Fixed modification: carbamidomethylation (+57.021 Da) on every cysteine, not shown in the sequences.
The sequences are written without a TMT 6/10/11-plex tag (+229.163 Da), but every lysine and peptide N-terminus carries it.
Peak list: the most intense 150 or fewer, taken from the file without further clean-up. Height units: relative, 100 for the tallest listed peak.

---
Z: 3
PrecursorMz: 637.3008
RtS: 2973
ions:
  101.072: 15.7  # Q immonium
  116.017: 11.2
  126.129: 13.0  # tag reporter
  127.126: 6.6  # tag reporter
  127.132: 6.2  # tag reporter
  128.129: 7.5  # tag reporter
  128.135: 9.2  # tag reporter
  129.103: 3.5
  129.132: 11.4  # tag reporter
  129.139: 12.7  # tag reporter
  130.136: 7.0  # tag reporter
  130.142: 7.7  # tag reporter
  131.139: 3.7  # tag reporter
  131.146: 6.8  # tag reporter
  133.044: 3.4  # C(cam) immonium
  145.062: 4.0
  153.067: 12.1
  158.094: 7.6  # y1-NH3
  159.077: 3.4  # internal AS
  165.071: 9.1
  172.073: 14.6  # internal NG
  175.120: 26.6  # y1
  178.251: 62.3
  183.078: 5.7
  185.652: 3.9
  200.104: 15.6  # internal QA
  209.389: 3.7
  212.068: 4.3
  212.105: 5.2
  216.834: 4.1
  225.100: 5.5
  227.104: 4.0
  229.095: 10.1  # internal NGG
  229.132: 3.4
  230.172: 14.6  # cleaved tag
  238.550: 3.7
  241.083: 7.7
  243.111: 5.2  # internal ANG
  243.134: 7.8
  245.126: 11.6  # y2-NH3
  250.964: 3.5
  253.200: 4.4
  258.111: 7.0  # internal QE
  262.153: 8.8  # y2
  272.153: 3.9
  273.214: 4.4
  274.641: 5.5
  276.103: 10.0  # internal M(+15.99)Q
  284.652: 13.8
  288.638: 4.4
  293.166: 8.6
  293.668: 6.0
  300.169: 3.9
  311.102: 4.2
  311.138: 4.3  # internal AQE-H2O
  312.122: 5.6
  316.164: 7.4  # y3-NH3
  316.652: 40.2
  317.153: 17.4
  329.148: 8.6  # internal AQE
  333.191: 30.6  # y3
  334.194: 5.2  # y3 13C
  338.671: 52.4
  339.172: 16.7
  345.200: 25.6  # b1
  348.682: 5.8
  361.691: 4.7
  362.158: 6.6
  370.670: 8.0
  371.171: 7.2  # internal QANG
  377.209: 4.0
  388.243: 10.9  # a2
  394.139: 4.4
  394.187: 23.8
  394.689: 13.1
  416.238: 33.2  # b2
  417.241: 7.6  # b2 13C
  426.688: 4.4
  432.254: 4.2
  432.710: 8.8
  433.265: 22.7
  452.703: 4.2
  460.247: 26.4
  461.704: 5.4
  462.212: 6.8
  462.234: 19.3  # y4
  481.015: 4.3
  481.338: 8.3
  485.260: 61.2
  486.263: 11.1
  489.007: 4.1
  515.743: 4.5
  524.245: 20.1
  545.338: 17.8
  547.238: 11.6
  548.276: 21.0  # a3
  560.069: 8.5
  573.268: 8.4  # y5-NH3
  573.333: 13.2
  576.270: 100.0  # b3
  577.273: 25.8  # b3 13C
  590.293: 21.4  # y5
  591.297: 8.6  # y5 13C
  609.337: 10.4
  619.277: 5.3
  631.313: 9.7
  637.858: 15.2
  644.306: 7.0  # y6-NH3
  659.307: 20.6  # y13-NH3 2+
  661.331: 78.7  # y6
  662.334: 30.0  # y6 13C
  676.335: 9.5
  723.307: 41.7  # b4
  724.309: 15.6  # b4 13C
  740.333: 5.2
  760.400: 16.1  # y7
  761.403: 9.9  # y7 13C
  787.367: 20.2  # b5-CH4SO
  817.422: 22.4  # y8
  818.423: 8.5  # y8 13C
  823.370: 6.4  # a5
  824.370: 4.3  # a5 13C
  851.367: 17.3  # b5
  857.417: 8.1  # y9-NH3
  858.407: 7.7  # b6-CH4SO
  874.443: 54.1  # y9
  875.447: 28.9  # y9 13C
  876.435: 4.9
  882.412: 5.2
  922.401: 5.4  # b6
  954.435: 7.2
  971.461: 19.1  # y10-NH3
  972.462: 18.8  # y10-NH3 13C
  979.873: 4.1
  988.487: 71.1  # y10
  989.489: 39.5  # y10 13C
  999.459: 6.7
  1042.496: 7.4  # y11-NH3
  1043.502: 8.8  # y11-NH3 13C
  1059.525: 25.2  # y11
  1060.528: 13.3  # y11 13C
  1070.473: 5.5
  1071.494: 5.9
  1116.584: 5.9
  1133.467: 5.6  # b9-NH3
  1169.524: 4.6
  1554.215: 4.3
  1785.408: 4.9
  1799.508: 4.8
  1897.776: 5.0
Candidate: DACM(+15.99)QANGGVAQEASR, probability 99%
Modified residues: oxidation on M4
Elemental formula: C71[13C]4H125N24[15N]O29S2
Calculated monoisotopic mass: 1908.8621 Da
Error: +9.7 ppm
Explained intensity: 60%
Backbone bonds with an ion: 15 of 15
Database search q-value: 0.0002
Organism: Desulfitobacterium hafniense
Observed mass: 1908.881 Da
Order not shown by the fragments: none

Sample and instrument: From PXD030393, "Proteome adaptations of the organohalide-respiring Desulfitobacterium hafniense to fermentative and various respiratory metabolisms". The sample analysed here came from Desulfitobacterium hafniense DCB-2. Sample details: strain: DCB-2; material: cells; extract: OFF-Gel peptide fraction; fraction: 01. Digestion: trypsin. MS instrument: Orbitrap Fusion Lumos | fragmentation: HCD.